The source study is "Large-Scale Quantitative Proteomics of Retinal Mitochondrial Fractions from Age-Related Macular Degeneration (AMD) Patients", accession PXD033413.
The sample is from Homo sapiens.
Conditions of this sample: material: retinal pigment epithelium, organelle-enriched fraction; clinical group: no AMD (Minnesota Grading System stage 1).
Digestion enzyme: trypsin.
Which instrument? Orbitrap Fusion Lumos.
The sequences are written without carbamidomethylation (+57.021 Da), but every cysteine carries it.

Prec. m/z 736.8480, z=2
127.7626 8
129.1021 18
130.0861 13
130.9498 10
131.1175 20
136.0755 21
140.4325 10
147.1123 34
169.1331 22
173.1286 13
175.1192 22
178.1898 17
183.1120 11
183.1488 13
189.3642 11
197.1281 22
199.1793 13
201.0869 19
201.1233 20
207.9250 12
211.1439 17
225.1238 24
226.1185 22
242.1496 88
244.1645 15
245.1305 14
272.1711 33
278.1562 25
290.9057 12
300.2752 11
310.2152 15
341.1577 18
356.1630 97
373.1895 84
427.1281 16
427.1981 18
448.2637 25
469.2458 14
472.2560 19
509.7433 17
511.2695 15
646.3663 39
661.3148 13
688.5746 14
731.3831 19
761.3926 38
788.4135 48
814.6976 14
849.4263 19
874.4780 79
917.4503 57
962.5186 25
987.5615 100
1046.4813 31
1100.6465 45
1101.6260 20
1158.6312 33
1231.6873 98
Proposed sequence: (pyro)-QLMAEEGPWGLMK - firm, 99%
PTMs: cyclisation to pyroglutamate on the N-terminus
Intensity explained: 28%
Cleavages seen: 9 of 12
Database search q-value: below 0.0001
Protein's organism: Homo sapiens
Precursor neutral mass: 1471.681 Da
Order not fixed by the main ion series: Q1-L2, P8-W9, G10-L11
Fragment assignments: 129.1021 y1-H2O, 130.0861 y1-NH3, 147.1123 y1, 197.1281 a2, 225.1238 b2, 278.1562 y2, 341.1577 GPW internal, 356.1630 b3, 427.1981 b4, 448.2637 y4, 731.3831 y6, 788.4135 y7, 917.4503 y8, 1046.4813 y9
Probable second peptide in the scan: LQMLIIDNFIPR [z=2] - 175.1192 y1, 242.1496 b2, 272.1711 y2, 373.1895 b3, 646.3663 y5, 761.3926 y6, 874.4780 y7, 987.5615 y8, 1100.6465 y9, 1231.6873 y10